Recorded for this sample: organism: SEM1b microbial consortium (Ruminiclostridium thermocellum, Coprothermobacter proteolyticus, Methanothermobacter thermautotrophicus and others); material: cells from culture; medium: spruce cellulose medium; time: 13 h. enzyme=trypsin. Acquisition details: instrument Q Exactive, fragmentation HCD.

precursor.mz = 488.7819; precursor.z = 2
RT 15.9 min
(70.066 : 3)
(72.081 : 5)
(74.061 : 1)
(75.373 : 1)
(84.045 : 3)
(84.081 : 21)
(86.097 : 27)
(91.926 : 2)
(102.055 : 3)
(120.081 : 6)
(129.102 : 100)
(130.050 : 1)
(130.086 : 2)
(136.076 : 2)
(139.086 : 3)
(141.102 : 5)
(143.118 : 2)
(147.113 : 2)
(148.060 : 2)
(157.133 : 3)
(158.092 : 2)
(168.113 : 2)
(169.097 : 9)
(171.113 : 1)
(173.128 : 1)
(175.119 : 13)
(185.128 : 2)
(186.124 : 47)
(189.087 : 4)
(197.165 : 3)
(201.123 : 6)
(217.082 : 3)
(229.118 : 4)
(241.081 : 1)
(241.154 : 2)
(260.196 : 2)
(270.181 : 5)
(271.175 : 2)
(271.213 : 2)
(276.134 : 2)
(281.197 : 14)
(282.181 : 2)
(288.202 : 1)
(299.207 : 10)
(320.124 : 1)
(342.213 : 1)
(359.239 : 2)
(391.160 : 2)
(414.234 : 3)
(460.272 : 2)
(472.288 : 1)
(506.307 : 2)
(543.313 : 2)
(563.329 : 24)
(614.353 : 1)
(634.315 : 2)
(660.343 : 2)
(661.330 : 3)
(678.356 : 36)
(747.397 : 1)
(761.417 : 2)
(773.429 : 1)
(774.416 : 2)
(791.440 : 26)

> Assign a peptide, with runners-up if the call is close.
GKLN(deam)GFALR
P(correct): 0.99

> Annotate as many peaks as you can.
ion	m/z
b2	186.124
y6	678.356
Imm-L/I	86.097
y7	791.440
y5	563.329
Imm-K-17	84.081
b3-18	281.197
y1	175.119
b3	299.207
b2-17	169.097
Imm-F	120.081
internal-LN(deam)-28	201.123
internal-LN(deam)	229.118
y6-17	661.330
internal-AL-28	157.133
b4	414.234
a3	271.213
b3-17	282.181
b2-18	168.113
internal-AL	185.128
y1-17	158.092
internal-GFA	276.134
y2-17	271.175
internal-N(deam)GFA	391.160
y4	506.307
y8^2	460.272
y7-17	774.416
y3	359.239
y3-17	342.213
internal-N(deam)GF	320.124
y2	288.202

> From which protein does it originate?
Glyceraldehyde-3-phosphate dehydrogenase (gapA, F4LQV2, Tepidanaerobacter acetatoxydans), residues 227 to 235.

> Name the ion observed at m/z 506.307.
That's y4 at m/z 506.307, in other words the last 4 residues (FALR), charge 1+.

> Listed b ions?
b2, b3 and b4.